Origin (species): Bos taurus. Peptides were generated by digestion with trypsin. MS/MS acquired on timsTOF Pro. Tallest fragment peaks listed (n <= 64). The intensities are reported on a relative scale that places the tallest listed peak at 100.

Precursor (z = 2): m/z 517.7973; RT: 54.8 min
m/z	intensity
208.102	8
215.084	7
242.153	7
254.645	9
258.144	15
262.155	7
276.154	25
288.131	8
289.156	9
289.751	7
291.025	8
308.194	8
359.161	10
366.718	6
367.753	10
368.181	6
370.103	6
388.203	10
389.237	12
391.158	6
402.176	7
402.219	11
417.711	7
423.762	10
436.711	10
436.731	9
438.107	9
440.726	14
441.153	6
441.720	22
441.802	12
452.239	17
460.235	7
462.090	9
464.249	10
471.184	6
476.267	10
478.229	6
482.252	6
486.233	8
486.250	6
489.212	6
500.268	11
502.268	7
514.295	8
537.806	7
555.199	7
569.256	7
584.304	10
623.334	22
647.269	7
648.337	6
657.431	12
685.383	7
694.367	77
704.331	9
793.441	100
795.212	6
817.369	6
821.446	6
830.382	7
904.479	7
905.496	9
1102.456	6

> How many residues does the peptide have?
The peptide is 9 residues long.

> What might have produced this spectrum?
LQVAFSLEK
Confidence: 0.99
Lower-ranked matches: -

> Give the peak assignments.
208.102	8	unassigned
215.084	7	unassigned
242.153	7	b2
254.645	9	unassigned
258.144	15	y2-H2O
262.155	7	unassigned
276.154	25	y2
288.131	8	unassigned
289.156	9	unassigned
289.751	7	unassigned
291.025	8	unassigned
308.194	8	unassigned
359.161	10	unassigned
366.718	6	unassigned
367.753	10	unassigned
368.181	6	unassigned
370.103	6	unassigned
388.203	10	unassigned
389.237	12	y3
391.158	6	unassigned
402.176	7	unassigned
402.219	11	unassigned
417.711	7	unassigned
423.762	10	unassigned
436.711	10	unassigned
436.731	9	unassigned
438.107	9	unassigned
440.726	14	unassigned
441.153	6	unassigned
441.720	22	unassigned
441.802	12	unassigned
452.239	17	y8-H2O²⁺
460.235	7	unassigned
462.090	9	unassigned
464.249	10	unassigned
471.184	6	unassigned
476.267	10	y4
478.229	6	unassigned
482.252	6	unassigned
486.233	8	unassigned
486.250	6	unassigned
489.212	6	unassigned
500.268	11	unassigned
502.268	7	unassigned
514.295	8	unassigned
537.806	7	unassigned
555.199	7	unassigned
569.256	7	unassigned
584.304	10	unassigned
623.334	22	y5
647.269	7	unassigned
648.337	6	unassigned
657.431	12	unassigned
685.383	7	unassigned
694.367	77	y6
704.331	9	unassigned
793.441	100	y7
795.212	6	unassigned
817.369	6	unassigned
821.446	6	unassigned
830.382	7	unassigned
904.479	7	y8-NH3
905.496	9	unassigned
1102.456	6	unassigned

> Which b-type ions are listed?
b2.